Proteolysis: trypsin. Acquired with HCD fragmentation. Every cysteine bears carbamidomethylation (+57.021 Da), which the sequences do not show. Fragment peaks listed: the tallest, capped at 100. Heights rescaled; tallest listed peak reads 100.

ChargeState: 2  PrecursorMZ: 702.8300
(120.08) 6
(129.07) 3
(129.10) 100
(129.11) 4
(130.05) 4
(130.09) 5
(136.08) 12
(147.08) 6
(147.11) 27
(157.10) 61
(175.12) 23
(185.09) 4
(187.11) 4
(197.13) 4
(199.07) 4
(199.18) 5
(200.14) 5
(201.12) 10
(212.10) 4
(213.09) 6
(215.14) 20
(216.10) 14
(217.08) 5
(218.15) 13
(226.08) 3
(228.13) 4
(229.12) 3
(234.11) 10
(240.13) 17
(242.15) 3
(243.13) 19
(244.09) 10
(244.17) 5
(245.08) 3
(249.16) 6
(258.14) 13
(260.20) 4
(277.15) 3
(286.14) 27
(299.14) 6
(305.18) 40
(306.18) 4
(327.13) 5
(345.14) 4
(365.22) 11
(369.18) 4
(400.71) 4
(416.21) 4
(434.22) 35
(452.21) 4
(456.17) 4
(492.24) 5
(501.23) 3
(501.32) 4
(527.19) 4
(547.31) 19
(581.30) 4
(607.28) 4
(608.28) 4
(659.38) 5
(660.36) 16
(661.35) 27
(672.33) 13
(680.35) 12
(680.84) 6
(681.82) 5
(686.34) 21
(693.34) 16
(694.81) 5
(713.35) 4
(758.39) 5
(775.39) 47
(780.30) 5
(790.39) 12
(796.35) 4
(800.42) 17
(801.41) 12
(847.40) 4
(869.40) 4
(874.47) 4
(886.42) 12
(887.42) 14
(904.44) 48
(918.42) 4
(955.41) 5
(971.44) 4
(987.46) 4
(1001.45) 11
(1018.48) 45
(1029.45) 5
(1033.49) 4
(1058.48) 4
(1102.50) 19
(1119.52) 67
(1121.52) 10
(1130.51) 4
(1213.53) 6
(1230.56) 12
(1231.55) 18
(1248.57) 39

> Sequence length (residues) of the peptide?
The peptide has 12 residues.

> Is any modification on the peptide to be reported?
Yes. The peptide carries the following: carbamylation on the N-terminus.

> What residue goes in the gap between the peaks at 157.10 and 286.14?
The gap amounts to 129.04; the matching residue is glutamate (E) at residue mass 129.04.

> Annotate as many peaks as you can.
129.10 [a1], 1119.52 [y10], 157.10 [b1], 904.44 [y8], 775.39 [y7], 1018.48 [y9], 305.18 [y3], 1248.57 [y11], 434.22 [y4], 661.35 [y6], 286.14 [b2], 147.11 [y1], 215.14 [internal LE-CO], 243.13 [internal LE], 547.31 [y5], 1102.50 [y10-NH3], 1231.55 [y11-NH3], 887.42 [y8-NH3], 216.10 [internal TN], 218.15 [y2], 258.14 [a2], 886.42 [y8-H2O], 1230.56 [y11-H2O], 1001.45 [y9-NH3], 201.12 [y2-NH3], 244.09 [internal NE], 130.09 [y1-NH3], 217.08 [internal ES], 200.14 [y2-H2O], 327.13 [internal ETN-H2O], 228.13 [internal NL], 345.14 [internal ETN], 199.07 [internal ES-H2O], 369.18 [b3-H2O], 416.21 [y4-H2O], 971.44 [b8], 501.23 [b4], 226.08 [internal NE-H2O]

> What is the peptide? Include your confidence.
[Carbamyl]-IETNENNLESAK
Certainty: 0.99

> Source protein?
Cytoskeleton-associated protein 4 (CKAP4, Q07065), residues 567 to 578.